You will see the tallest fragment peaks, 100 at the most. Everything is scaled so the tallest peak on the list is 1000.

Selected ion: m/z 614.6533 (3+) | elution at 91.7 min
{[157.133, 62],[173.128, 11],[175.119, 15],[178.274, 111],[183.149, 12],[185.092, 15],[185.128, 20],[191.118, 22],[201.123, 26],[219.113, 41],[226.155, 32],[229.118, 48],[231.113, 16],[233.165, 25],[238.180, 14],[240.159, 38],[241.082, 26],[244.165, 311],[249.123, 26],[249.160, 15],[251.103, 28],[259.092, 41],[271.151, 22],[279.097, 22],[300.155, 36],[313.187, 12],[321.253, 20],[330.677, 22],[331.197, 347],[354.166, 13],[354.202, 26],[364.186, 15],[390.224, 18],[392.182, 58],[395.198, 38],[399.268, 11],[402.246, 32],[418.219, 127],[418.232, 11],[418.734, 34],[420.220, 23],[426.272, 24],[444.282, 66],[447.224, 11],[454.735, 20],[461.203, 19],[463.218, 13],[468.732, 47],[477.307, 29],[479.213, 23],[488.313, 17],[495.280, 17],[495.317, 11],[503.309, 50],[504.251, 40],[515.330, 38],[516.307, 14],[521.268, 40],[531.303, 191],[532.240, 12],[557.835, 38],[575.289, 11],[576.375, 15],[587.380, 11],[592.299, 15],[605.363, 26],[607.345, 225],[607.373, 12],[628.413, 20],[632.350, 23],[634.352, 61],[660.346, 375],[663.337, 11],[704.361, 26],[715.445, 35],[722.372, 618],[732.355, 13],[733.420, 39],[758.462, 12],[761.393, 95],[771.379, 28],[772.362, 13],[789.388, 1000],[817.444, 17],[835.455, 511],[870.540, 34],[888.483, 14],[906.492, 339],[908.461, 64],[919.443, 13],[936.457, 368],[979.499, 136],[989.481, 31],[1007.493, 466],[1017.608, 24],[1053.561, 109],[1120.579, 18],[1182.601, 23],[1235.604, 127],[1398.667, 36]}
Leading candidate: RNFLEEFAIDYLSPK, probability 0.99
Precursor mass error: +1.2 ppm
Intensity explained: 86%
Cleavages seen: 12 of 14
Protein's organism: Saccharomyces cerevisiae
Measured neutral mass: 1840.938 Da
Residues the ladder does not order: R1-N2, P14-K15
Peak labels: 157.133 is int. AI-CO, 173.128 is int. LS-CO, 185.092 is int. SP, 185.128 is int. AI, 191.118 is int. FA-CO, 201.123 is int. LS, 219.113 is int. FA, 226.155 is y2-H2O, 229.118 is int. ID, 241.082 is int. EE-H2O, 244.165 is y2, 251.103 is int. DY-CO, 259.092 is int. EE, 271.151 is b2, 279.097 is int. DY, 300.155 is int. AID, 313.187 is y3-H2O, 330.677 is b5++, 331.197 is y3, 364.186 is int. YLS, 390.224 is a3, 392.182 is int. IDY, 395.198 is b6++, 418.219 is b3, 418.232 is y7++, 426.272 is y4-H2O, 444.282 is y4, 447.224 is int. FAID, 463.218 is int. AIDY, 468.732 is b7++, 479.213 is int. DYLS, 503.309 is a4, 504.251 is b8++, 531.303 is b4, 607.345 is y5, 632.350 is a5, 660.346 is b5, 704.361 is y6-H2O, 722.372 is y6, 761.393 is a6, 771.379 is b6-H2O, 772.362 is b6-NH3, 789.388 is b6, 817.444 is y7-H2O, 835.455 is y7, 888.483 is y8-H2O, 906.492 is y8, 908.461 is a7, 936.457 is b7, 979.499 is a8, 989.481 is b8-H2O, 1007.493 is b8, 1053.561 is y9, 1120.579 is b9, 1182.601 is y10, 1235.604 is b10, 1398.667 is b11

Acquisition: Derived from Saccharomyces cerevisiae. Protein digestion was performed with trypsin. Spectra from Orbitrap Fusion Lumos.